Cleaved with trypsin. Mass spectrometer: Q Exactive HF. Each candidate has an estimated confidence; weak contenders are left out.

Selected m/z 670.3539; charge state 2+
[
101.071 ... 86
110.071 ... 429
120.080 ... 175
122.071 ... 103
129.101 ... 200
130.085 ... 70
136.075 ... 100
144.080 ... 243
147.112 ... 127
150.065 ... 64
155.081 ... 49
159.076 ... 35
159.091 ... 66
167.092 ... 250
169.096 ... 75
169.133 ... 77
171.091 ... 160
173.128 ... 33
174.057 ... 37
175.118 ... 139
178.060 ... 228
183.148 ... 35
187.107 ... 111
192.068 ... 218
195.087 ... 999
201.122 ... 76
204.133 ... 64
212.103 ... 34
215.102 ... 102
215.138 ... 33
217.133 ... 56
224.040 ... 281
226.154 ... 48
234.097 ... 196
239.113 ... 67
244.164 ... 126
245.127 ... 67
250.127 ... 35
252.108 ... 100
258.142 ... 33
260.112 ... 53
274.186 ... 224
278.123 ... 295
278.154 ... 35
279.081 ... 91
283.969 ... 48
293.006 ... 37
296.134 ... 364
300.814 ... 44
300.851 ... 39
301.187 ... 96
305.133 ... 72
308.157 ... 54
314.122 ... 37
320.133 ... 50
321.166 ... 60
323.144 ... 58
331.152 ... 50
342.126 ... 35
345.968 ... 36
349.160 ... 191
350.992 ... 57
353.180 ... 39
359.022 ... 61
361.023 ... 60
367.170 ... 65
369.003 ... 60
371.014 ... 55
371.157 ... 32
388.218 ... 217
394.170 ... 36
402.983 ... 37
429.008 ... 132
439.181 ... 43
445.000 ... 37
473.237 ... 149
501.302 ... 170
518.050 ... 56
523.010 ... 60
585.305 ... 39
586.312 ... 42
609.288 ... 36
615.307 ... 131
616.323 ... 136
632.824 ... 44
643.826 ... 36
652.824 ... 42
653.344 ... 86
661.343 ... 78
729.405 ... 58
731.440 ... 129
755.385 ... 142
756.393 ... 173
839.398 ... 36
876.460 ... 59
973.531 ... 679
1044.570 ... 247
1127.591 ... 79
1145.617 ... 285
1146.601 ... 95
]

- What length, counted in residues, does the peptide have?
  Its length is 13 residues.

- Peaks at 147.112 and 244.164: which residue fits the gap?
  The spacing of 97.052 matches proline (P), whose residue mass is 97.053.

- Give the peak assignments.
  147.112: y(1); 244.164: y(2); 301.187: y(3); 388.218: y(4); 501.302: y(5); 616.323: y(6); 729.405: y(7); 973.531: y(9); 1044.570: y(10); 1145.617: y(11); 195.087: b(2); 296.134: b(3); 367.170: b(4); 839.398: b(8); 129.101: y(1)-H2O; 130.085: y(1)-NH3; 226.154: y(2)-H2O; 1127.591: y(11)-H2O; 278.123: b(3)-H2O; 349.160: b(4)-H2O; 167.092: a(2); 661.343: p-H2O++; 155.081: internal GP; 169.096: internal AP; 173.128: internal LS-CO; 201.122: internal LS; 217.133: internal PF-CO; 239.113: internal HT; 245.127: internal PF; 258.142: internal LSG; 473.237: internal PFID; 110.071: H immonium; 120.080: F immonium

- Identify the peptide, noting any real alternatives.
  #1 GHTAPFIDLSGPK	very high

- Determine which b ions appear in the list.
  b2, b3, b4 and b8.

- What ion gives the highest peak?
  Ion: b(2). m/z: 195.087. Corresponds to the first 2 residues (GH), charge 1+.

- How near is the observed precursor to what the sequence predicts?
  0.0 ppm, based on a calculated m/z of 670.3539.

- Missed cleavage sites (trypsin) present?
  Zero.